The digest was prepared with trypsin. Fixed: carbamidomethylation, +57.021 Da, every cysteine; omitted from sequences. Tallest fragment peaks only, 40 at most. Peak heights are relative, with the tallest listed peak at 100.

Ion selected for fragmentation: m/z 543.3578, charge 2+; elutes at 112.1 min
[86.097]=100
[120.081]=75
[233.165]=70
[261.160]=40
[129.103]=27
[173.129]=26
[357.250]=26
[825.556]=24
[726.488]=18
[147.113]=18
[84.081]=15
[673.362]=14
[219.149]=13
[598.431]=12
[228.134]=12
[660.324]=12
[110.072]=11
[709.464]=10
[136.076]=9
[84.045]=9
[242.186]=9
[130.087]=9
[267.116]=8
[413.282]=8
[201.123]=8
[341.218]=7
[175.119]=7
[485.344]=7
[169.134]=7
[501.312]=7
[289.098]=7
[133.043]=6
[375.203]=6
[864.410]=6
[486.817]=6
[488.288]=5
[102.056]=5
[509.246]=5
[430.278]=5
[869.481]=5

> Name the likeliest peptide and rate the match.
IFVQLKPLK
Confidence: very strong

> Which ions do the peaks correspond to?
m/z 147.11: y1 +K
m/z 357.25: y3 +PL
m/z 485.34: y4 +K
m/z 598.43: y5 +L
m/z 726.49: y6 +Q
m/z 825.56: y7 +V
m/z 413.28: y7++
m/z 486.82: y8++ +F
m/z 261.16: b2 +IF
m/z 488.29: b4 +VQ
m/z 129.10: y1-H2O
m/z 130.09: y1-NH3
m/z 242.19: y2-H2O
m/z 709.46: y6-NH3
m/z 233.17: a2
m/z 228.13: int. VQ
m/z 341.22: int. VQL
m/z 375.20: int. FVQ
m/z 84.05: immonium Q-NH3
m/z 84.08: immonium K-NH3
m/z 86.10: immonium L/I
m/z 120.08: immonium F

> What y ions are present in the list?
y1, y3, y4, y5, y6, y7 and y8.

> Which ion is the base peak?
Peak m/z 86.097 -> immonium L/I: the immonium ion of leucine or isoleucine.

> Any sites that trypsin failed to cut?
Missed cleavages: none.

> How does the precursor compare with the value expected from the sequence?
The m/z should be 543.3577 in theory, so the error is +0.2 ppm.